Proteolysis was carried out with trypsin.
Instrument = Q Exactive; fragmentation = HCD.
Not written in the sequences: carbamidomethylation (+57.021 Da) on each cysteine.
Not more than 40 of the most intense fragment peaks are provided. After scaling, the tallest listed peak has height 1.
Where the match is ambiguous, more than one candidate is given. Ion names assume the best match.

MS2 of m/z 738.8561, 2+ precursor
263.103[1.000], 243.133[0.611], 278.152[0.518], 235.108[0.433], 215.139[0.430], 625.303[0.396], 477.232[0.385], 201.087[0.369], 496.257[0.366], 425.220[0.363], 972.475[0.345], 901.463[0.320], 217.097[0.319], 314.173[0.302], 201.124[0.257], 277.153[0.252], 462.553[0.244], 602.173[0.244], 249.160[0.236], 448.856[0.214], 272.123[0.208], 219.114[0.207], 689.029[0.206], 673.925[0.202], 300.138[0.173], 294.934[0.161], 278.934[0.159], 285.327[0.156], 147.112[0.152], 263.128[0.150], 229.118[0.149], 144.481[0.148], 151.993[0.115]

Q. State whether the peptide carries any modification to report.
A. Nope.

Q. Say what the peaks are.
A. 147.11 -> y(1) | 235.11 -> a(2) | 263.10 -> b(2) | 278.15 -> y(2) | 314.17 -> internal-LEA | 425.22 -> y(3) | 477.23 -> internal-LEAY | 496.26 -> y(4) | 625.30 -> y(5) | 972.48 -> y(8)

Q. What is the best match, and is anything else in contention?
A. FDLEAYIEAFMK (secure, 99%)

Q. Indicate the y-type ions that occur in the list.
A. y1, y2, y3, y4, y5 and y8.

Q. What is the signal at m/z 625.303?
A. Identity of m/z 625.303: y(5) - the last 5 residues (EAFMK), charge 1+.